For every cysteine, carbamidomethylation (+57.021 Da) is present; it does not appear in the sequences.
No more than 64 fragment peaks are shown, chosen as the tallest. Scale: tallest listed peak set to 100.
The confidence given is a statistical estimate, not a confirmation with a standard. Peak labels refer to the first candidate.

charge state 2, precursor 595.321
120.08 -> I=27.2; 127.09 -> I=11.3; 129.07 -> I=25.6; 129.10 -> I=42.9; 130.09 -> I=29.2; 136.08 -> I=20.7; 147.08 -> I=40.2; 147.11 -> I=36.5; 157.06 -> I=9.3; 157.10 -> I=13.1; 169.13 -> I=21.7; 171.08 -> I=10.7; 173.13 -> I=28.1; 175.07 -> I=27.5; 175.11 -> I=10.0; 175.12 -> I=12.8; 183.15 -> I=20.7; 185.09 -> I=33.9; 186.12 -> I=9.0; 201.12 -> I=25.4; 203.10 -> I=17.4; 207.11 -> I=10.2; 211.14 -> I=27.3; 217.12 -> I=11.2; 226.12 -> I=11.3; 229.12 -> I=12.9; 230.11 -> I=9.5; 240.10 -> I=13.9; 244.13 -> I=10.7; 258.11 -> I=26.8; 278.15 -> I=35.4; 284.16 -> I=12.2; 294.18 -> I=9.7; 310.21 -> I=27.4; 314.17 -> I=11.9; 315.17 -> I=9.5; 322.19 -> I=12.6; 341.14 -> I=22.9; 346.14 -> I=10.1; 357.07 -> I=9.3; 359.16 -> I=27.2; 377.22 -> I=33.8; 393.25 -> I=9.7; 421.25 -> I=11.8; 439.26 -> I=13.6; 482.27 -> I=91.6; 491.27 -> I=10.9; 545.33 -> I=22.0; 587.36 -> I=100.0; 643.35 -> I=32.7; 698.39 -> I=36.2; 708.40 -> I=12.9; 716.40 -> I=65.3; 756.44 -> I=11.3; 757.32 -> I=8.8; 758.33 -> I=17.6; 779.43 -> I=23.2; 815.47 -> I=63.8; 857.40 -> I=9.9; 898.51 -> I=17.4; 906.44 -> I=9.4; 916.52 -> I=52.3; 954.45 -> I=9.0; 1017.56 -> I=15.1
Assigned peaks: 175.12 -> y1, 643.35 -> y7, 322.19 -> y7++, 756.44 -> y8, 898.51 -> y10, 346.14 -> b3-NH3, 136.08 -> Imm-Y
Putative peptide: QYAAIGGGSPIR
Assignment confidence: very likely, 90%
Modified residues: none | Chemical formula: C52H84N16O16 | Explained intensity: 8% | Cleavages seen: 4 of 11 | Precursor neutral mass: 1188.627 Da

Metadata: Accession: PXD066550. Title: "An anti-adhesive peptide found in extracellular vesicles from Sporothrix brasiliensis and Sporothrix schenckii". Biological source: Sporothrix sp. The digest was prepared with trypsin. Setup: Orbitrap Exploris 480, HCD.